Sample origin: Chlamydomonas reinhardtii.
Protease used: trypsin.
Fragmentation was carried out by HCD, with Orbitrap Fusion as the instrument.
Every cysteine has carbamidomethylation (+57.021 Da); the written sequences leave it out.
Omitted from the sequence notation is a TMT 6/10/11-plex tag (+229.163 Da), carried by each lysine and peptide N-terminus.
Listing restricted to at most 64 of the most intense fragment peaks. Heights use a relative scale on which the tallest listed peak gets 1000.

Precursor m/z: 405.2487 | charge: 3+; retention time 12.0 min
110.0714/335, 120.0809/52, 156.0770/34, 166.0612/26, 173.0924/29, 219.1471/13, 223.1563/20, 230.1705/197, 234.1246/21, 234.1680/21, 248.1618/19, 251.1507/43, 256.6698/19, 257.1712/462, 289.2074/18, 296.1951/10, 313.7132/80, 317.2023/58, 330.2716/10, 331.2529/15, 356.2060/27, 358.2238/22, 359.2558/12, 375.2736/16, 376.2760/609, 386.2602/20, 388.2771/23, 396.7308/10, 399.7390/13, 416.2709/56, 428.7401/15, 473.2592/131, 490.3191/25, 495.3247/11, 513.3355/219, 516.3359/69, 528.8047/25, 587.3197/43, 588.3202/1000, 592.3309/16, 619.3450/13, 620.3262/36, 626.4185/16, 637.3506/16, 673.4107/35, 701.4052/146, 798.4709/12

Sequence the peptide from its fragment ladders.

Precursor at m/z 405.2487 and 3+, hence neutral mass 1212.724 Da.

y series, read from the C-terminus, beginning at water plus a proton (19.018):
y1 376.2760: +357.2582 = K(+229.16)
y2 513.3355: +137.0595 = H
y3 626.4185: +113.0830 = L/I
y5 798.4709: +172.0524 = a gap that may be D + G (this step gives no order)
Subtracting the last y ion from MH+: 415.26 = a gap that may be W, or S + V, after taking off the terminal +229.16 (this step gives no order)

b ladder from the N-terminus, baseline proton = 1.007:
b1 317.2023: +316.1950 = S with the terminal +229.16
b2 416.2709: +99.0686 = V
b4 588.3202: +172.0493 = a gap that may be D + G (this step gives no order)
b5 701.4052: +113.0850 = L/I
From the last b ion to the whole peptide (MH+ - H2O): 494.32 = a gap that may be H + K(+229.16) (this step gives no order)

From these steps alone: SV(172.0493 Da)LHK. L is written for L/I.

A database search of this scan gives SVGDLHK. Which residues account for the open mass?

The gap of 172.0493 is GD, calculated 172.048.
The peptide's calculated mass is 1212.723 Da.

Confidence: very likely
Assignments: {"y1": 376.2760, "y2": 513.3355, "y2++": 257.1712, "y3": 626.4185, "y3++": 313.7132, "y5": 798.4709, "y5++": 399.7390, "b1": 317.2023, "b2": 416.2709, "b4": 588.3202, "b5": 701.4052, "y2-H2O": 495.3247, "a1": 289.2074, "a2": 388.2771, "a5": 673.4107, "internal LH-CO": 223.1563, "internal LH": 251.1507, "imm. H": 110.0714, "tag ion": 230.1705}